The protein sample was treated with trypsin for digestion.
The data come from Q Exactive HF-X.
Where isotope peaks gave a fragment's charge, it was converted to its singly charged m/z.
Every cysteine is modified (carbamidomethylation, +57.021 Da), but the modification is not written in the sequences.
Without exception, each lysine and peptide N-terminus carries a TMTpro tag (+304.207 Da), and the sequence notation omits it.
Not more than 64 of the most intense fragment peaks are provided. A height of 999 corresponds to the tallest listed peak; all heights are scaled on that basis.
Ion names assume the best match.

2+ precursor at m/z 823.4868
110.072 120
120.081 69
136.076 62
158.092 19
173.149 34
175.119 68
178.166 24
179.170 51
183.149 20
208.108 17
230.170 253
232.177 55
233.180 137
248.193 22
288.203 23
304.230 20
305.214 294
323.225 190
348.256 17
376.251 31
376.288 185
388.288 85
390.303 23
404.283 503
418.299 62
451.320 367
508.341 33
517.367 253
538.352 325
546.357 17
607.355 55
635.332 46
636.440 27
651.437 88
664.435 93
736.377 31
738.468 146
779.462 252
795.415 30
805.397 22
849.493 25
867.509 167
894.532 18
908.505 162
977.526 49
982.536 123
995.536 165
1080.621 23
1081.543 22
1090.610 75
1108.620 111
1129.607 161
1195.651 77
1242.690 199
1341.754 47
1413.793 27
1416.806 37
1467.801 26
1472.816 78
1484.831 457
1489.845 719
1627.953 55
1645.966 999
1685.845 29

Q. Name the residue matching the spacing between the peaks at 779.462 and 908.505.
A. It works out to 129.043, which fits glutamate (E) (residue mass 129.043).

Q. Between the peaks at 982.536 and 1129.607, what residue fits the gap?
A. For a gap of 147.071, the match is phenylalanine (F), with residue mass 147.068.

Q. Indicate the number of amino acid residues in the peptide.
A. It contains 9 residues.

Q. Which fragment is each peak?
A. y1 at 451.320, y2 at 538.352, y3 at 651.437, y4 at 738.468, y5 at 867.509, y6 at 982.536, y7 at 1129.607, y8 at 1242.690, b1 at 404.283, b2 at 517.367, b3 at 664.435, b4 at 779.462, b5 at 908.505, b6 at 995.536, b7 at 1108.620, b8 at 1195.651, y5-H2O at 849.493, b6-H2O at 977.526, b7-H2O at 1090.610, a1 at 376.288, a3 at 636.440, a7 at 1080.621, precursor at 1645.966, imm F at 120.081, whole tag at 305.214

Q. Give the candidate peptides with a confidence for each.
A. VLFDESISK
How sure: firm
Also possible: none